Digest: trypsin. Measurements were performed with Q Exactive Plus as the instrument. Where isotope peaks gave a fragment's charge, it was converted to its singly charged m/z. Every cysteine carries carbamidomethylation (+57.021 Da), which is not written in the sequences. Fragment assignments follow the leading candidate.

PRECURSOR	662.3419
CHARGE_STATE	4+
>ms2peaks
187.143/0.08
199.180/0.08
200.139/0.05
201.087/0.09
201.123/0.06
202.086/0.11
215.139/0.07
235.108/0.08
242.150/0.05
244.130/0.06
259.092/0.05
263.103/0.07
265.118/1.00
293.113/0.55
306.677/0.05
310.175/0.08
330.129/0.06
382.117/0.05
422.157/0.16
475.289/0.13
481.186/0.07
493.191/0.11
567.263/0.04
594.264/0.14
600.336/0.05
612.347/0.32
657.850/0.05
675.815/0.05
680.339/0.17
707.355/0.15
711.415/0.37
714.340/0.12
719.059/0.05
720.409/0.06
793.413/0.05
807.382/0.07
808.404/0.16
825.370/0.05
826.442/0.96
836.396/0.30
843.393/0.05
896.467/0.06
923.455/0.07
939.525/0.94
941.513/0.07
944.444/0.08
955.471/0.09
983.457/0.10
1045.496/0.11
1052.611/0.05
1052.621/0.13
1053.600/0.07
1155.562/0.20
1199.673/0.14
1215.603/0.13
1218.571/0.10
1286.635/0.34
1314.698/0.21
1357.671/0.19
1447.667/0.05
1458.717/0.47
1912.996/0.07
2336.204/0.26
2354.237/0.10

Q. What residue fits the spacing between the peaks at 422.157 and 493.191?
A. The gap equals 71.034 and corresponds to alanine (A), which has a residue mass of 71.037.

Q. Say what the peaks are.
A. y4 (475.289), y5 (612.347), y5(2+) (306.677), y6 (711.415), y7 (826.442), y8 (939.525), y9 (1052.611), y10 (1199.673), y10(2+) (600.336), y11 (1314.698), y11(2+) (657.850), y16 (1912.996), y20 (2354.237), b2 (293.113), b3 (422.157), b4 (493.191), b12 (1447.667), y20-18 (2336.204), a2 (265.118), internal TI-28 (187.143), internal EA (201.087), internal TI (215.139), internal DF-28 (235.108), internal LQ (242.150), internal DK (244.130), internal EE (259.092), internal DF (263.103), internal EEA (330.129)

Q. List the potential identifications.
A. YEEALQDKQQVDFLLDVHNTIK [confident]